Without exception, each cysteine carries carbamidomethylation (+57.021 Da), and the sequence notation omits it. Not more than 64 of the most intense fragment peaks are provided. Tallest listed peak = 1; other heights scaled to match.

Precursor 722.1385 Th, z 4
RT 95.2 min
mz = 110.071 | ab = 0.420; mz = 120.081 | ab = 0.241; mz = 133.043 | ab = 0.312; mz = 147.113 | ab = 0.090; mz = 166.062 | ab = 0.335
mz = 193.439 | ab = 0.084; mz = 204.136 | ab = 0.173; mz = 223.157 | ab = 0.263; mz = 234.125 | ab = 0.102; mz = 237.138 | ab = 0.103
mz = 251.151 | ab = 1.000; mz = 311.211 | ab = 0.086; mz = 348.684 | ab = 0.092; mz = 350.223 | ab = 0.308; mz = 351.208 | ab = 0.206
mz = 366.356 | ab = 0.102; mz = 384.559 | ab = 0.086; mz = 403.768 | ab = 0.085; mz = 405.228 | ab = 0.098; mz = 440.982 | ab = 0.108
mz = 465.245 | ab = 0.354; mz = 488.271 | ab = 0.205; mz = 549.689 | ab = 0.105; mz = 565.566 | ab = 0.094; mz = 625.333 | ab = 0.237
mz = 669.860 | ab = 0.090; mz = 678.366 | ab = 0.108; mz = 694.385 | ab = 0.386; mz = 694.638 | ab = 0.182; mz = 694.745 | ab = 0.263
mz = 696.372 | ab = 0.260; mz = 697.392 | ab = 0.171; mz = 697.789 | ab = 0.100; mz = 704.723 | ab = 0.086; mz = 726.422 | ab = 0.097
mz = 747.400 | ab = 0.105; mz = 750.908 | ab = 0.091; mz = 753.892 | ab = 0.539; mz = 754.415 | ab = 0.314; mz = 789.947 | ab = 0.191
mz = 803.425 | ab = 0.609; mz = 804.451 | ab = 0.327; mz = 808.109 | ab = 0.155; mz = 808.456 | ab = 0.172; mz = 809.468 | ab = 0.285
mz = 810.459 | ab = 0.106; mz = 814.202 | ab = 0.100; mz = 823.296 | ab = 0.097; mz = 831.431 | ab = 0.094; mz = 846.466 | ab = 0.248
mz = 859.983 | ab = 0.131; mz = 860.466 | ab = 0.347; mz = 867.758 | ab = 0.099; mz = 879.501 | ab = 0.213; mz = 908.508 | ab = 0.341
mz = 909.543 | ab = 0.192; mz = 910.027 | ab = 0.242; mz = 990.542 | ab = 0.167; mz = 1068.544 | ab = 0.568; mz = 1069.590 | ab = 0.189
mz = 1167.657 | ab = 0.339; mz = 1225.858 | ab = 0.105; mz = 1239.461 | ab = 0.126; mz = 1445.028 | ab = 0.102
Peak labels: 110.071 imm. H, 120.081 imm. F, 133.043 imm. C(cam), 147.113 y1, 204.136 y2, 223.157 a2, 237.138 int(HV), 251.151 b2, 348.684 y6^2, 350.223 b3, 351.208 y3, 405.228 y7^2, 465.245 b4, 488.271 y4, 747.400 y13^2, 753.892 b13^2, 754.415 b20^3, 803.425 b14^2, 908.508 y8, 1068.544 y9
Shortlist:
1. LHVDPEN(+0.98)FRLLGNVLVCVLAHHFGK (prob. 50%)
2. LHVDPENFRLLGN(+0.98)VLVCVLAHHFGK (prob. 45%)
Precursor neutral mass: 2884.525 Da

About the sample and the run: Source species: Homo sapiens. Peptides were produced with trypsin as the protease. Frag. method: HCD.